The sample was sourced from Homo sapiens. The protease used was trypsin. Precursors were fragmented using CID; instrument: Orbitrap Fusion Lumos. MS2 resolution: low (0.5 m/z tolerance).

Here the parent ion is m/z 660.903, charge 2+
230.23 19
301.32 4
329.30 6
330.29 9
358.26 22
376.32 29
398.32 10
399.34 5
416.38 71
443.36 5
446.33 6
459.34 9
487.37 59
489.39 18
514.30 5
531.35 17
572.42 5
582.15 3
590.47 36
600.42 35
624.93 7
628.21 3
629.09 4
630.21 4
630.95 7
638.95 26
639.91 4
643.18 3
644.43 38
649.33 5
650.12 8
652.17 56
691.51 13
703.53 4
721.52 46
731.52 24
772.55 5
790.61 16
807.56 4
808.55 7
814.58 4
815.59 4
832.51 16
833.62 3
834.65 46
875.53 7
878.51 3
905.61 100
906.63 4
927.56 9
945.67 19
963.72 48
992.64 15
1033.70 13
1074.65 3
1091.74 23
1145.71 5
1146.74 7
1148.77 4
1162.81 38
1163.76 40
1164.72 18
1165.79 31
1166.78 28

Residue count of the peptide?
7 residues in total.

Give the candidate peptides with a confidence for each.
(tmt)-QEIMTLK(tmt) 0.99

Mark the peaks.
330.29 a1
358.26 b1
376.32 y1
459.34 a2
487.37 b2
489.39 y2
590.47 y3
600.42 b3
652.17 prec-18^2+
721.52 y4
731.52 b4
814.58 b5-18
832.51 b5
833.62 b5 M+1
834.65 y5
927.56 b6-18
945.67 b6 or y6-18
963.72 y6

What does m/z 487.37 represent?
m/z 487.37 represents b2, namely the first 2 residues (QE), charge 1+.